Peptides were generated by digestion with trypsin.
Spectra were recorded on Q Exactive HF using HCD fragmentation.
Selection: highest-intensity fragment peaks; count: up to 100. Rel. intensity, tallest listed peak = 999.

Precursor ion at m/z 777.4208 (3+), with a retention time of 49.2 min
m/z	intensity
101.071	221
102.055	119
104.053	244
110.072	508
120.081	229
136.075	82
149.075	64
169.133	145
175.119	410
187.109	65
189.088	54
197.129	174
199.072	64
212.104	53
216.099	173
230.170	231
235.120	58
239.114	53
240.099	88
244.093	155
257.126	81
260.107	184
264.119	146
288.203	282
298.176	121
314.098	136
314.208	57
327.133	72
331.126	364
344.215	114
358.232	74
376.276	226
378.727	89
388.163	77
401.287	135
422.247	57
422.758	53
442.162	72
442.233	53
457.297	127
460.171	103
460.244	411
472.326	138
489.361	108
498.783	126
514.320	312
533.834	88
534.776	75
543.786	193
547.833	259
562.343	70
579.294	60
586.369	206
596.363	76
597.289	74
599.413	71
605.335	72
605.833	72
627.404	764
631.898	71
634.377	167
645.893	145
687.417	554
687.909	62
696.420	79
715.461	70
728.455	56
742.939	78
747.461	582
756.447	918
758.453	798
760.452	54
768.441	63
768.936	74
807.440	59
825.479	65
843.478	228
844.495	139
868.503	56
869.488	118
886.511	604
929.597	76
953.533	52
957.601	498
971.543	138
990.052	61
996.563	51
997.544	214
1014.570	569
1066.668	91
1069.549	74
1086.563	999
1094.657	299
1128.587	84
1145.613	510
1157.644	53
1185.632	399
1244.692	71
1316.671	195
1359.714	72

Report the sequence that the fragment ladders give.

Neutral precursor mass: 2329.241 Da, from m/z 777.4208 at charge 3+.

In the y series, reading runs from the C-terminus and begins at water plus a proton (19.018):
y1 175.119: +156.101 = R
y2 288.203: +113.084 = L/I
y3 401.287: +113.084 = L/I
y4 472.326: +71.039 = A
y5 586.369: +114.043 = N
y6 687.417: +101.048 = T
y7 758.453: +71.036 = A
y8 886.511: +128.058 = Q
y9 1014.570: +128.059 = Q
y10 1145.613: +131.043 = M
y12 1359.714: +214.101 = a gap that could be D + V
Delta mass, final y ion to intact peptide (MH+): 970.53 = a gap, left open

b series (read from the N-terminus; start 1.007, a proton):
b1 344.215: +343.208 = N with the terminal +229.16
b2 457.297: +113.082 = L/I
b3 514.320: +57.023 = G
b4 627.404: +113.084 = L/I
b5 756.447: +129.043 = E
b6 843.478: +87.031 = S
b7 971.543: +128.065 = Q
b8 1086.563: +115.020 = D
b9 1185.632: +99.069 = V
b10 1316.671: +131.039 = M

The peptide (+229.16)-NLGIESQDVMQQATNAILR is the match, with a theoretical mass of 2329.226 Da. The mass differences alone cannot distinguish L from I.

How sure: 0.99
Assignments:
- 101.071: immonium Q
- 102.055: immonium E
- 104.053: immonium M
- 175.119: y1
- 216.099: internal SQ
- 230.170: cleaved tag
- 244.093: internal QD
- 257.126: internal QQ
- 260.107: internal MQ
- 288.203: y2
- 331.126: internal SQD
- 344.215: b1
- 388.163: internal MQQ
- 401.287: y3
- 457.297: b2
- 460.171: internal ESQD
- 472.326: y4
- 498.783: y9-H2O 2+
- 514.320: b3
- 586.369: y5
- 599.413: a4
- 627.404: b4
- 687.417: y6
- 728.455: a5
- 756.447: b5
- 758.453: y7
- 843.478: b6
- 868.503: y8-H2O
- 869.488: y8-NH3
- 886.511: y8
- 953.533: b7-H2O
- 971.543: b7
- 996.563: y9-H2O
- 997.544: y9-NH3
- 1014.570: y9
- 1086.563: b8
- 1128.587: y10-NH3
- 1145.613: y10
- 1157.644: a9
- 1185.632: b9
- 1316.671: b10
- 1359.714: y12
Likely also present: (+229.16)-FGSLLPIHPVTSG, 2+, precursor 777.45. Ions: y3 264.119, y5 460.244, b4 634.377, b5 747.461, y8 807.440, b7 957.601, b8 1094.657